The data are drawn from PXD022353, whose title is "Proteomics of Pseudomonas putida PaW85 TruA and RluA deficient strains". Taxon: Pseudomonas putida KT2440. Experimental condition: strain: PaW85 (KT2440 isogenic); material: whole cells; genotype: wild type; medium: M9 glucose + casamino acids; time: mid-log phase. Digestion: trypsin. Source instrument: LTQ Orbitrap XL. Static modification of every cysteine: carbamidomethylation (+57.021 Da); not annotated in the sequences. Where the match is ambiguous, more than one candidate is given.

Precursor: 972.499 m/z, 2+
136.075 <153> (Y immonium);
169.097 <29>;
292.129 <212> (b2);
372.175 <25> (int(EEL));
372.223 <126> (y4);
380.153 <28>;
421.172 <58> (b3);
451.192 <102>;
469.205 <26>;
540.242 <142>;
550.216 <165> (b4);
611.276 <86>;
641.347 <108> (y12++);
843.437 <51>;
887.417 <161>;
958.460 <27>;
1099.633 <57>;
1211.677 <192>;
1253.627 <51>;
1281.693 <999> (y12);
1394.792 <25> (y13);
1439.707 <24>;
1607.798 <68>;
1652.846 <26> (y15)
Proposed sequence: YQEELPGLERPPYPGAK (prob. 90%)
Elemental formula: C89H134N22O27 | Cleavages seen: 5 of 16 | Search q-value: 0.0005 | Source protein: Probable Fe(2+)-trafficking protein (PP_0285, Q88R49) | Protein's organism: Pseudomonas putida | Order taken from the database: Y1-Q2, P6-Y13, P14-K17